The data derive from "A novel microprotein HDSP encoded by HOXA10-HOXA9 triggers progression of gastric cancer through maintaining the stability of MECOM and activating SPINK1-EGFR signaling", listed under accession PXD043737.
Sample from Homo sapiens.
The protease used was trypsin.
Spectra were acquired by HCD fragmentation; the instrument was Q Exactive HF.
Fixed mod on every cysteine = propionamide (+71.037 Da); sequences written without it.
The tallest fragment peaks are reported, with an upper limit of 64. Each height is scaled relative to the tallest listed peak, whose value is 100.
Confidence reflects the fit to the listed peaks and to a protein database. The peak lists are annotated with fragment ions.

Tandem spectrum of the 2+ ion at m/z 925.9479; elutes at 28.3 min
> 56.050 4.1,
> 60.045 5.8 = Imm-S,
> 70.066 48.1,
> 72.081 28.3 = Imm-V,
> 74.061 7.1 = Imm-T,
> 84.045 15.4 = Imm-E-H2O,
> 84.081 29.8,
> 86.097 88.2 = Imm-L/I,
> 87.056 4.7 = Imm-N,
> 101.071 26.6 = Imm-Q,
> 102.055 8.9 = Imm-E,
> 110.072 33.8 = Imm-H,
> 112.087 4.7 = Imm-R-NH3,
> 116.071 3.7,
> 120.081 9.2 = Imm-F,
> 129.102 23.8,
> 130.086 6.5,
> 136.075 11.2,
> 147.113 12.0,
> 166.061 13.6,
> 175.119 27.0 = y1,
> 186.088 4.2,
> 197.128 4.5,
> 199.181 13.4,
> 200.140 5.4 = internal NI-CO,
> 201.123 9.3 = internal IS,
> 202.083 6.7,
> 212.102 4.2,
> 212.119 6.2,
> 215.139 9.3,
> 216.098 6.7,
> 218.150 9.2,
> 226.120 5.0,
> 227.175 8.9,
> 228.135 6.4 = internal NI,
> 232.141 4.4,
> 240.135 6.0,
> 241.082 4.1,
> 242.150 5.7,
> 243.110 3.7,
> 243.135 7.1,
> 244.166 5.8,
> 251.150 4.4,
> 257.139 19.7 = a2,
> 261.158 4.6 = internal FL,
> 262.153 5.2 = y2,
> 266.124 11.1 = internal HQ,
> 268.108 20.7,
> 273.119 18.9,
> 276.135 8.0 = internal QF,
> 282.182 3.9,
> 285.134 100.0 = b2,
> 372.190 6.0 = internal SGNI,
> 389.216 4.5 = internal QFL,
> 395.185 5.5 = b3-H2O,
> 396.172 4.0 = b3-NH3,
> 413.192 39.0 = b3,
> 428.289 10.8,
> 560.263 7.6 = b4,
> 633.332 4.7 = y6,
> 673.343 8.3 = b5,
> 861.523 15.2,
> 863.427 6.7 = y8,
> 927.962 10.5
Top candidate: FHQFLVSETESGNISR (very strong, 99%)
PTMs: none
Matched intensity: 59%
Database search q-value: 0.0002
Source protein: RNA cytosine C(5)-methyltransferase NSUN2 (NSUN2, Q08J23)
Precursor neutral mass: 1849.881 Da
Order not shown by the fragments: F1-H2, V6-E8, T9-E10, S11-I14